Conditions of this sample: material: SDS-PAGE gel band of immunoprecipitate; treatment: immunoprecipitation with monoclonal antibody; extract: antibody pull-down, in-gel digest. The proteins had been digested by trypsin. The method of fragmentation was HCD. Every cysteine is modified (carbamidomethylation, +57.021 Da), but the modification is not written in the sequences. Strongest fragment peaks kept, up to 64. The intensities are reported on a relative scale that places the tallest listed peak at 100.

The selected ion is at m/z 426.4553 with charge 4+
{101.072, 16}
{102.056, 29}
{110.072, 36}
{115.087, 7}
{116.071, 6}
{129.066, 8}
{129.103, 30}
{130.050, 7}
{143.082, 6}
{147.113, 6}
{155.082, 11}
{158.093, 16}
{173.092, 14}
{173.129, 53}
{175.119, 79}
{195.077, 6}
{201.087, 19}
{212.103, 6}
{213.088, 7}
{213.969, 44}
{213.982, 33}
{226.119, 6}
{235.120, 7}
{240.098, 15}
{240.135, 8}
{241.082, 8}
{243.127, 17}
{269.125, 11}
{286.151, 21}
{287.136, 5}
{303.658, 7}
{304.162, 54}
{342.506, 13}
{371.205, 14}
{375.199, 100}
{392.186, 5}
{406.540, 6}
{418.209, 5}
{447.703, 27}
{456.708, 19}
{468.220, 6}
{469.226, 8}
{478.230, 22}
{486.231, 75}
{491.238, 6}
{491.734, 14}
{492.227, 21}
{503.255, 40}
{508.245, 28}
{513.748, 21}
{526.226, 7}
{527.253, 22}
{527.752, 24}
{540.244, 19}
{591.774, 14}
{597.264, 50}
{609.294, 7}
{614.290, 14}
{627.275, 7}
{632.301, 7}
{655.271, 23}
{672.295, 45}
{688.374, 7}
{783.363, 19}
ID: QEEREKEAAEQAER [high]
Mods: none
Monoisotopic mass: 1701.7918 Da
Precursor mass error: +0.2 ppm
Bonds covered: 6 of 13
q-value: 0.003
Labelled peaks:
{101.072, 16} = a(1)
{102.056, 29} = immonium E
{110.072, 36} = unknown
{115.087, 7} = int. AA-CO
{116.071, 6} = unknown
{129.066, 8} = unknown
{129.103, 30} = unknown
{130.050, 7} = unknown
{143.082, 6} = int. AA
{147.113, 6} = unknown
{155.082, 11} = unknown
{158.093, 16} = y(1)-NH3
{173.092, 14} = int. EA-CO
{173.129, 53} = unknown
{175.119, 79} = y(1)
{195.077, 6} = unknown
{201.087, 19} = int. EA
{212.103, 6} = unknown
{213.088, 7} = unknown
{213.969, 44} = unknown
{213.982, 33} = unknown
{226.119, 6} = unknown
{235.120, 7} = unknown
{240.098, 15} = b(2)-H2O
{240.135, 8} = unknown
{241.082, 8} = b(2)-NH3
{243.127, 17} = y(4)-H2O²⁺
{269.125, 11} = unknown
{286.151, 21} = y(2)-H2O
{287.136, 5} = y(2)-NH3
{303.658, 7} = unknown
{304.162, 54} = y(2)
{342.506, 13} = unknown
{371.205, 14} = unknown
{375.199, 100} = y(3)
{392.186, 5} = b(6)-NH3²⁺
{406.540, 6} = unknown
{418.209, 5} = unknown
{447.703, 27} = unknown
{456.708, 19} = b(7)-NH3²⁺
{468.220, 6} = unknown
{469.226, 8} = unknown
{478.230, 22} = unknown
{486.231, 75} = y(4)-NH3
{491.238, 6} = unknown
{491.734, 14} = b(8)-H2O²⁺
{492.227, 21} = b(8)-NH3²⁺
{503.255, 40} = y(4)
{508.245, 28} = unknown
{513.748, 21} = unknown
{526.226, 7} = b(4)-NH3
{527.253, 22} = b(9)-H2O²⁺
{527.752, 24} = b(9)-H2O²⁺ isotope
{540.244, 19} = unknown
{591.774, 14} = b(10)-H2O²⁺
{597.264, 50} = unknown
{609.294, 7} = unknown
{614.290, 14} = y(5)-H2O
{627.275, 7} = unknown
{632.301, 7} = y(5)
{655.271, 23} = b(5)-NH3
{672.295, 45} = b(5)
{688.374, 7} = unknown
{783.363, 19} = b(6)-NH3